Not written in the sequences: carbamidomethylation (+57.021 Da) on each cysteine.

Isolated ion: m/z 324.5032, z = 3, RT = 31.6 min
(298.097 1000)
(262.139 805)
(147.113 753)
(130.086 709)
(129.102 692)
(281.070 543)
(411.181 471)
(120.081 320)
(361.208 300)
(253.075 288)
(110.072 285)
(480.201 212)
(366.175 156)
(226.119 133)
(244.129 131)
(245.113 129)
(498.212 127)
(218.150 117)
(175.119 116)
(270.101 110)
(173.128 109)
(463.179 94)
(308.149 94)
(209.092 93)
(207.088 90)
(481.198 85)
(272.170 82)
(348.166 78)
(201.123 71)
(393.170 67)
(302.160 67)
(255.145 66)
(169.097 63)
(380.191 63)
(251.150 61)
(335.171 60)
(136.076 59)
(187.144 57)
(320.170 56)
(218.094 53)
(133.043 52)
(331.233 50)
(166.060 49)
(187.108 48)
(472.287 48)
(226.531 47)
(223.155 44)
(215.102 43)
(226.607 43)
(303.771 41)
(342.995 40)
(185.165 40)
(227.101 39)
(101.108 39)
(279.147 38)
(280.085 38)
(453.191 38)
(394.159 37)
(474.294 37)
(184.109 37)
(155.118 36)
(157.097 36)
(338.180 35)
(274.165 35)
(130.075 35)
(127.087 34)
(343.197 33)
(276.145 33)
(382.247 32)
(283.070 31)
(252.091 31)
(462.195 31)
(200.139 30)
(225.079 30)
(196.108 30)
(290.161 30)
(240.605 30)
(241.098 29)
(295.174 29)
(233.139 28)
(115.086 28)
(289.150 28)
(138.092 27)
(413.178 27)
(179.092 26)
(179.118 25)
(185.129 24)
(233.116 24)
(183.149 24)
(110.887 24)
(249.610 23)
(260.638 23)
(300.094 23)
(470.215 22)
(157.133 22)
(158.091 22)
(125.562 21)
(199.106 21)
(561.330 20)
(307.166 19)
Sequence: CHLSLVDK - 99%
Bond coverage: 6 of 7
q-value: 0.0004
Protein match: Limpet, isoform J (Lmpt, M9MRX0)
Position in protein: 779-786
Organism: Drosophila melanogaster
Order taken from the database: C1-H2
Peak identities:
imm. K	101.11
imm. H	110.07
y1-H2O	129.10
y1-NH3	130.09
a1	133.04
y1	147.11
LS-CO internal	173.13
VD-CO internal	187.11
LS internal	201.12
VD internal	215.10
HL-CO internal	223.16
b4-H2O++	240.61
y2-H2O	244.13
y2-NH3	245.11
b4++	249.61
HL internal	251.15
y2	262.14
a2	270.10
b2-H2O	280.09
b2	298.10
HLS-H2O internal	320.17
HLS internal	338.18
y3-H2O	343.20
y3	361.21
b3-H2O	393.17
b3	411.18
a4	470.22
y4	474.29
b4-H2O	480.20
b4	498.21

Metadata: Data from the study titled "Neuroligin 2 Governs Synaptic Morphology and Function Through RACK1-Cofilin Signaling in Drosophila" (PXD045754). organism=Drosophila melanogaster. The sample: extract: affinity pull-down. Proteolytic enzyme: trypsin. The measurements used Q Exactive as the mass spectrometer and HCD for fragmentation.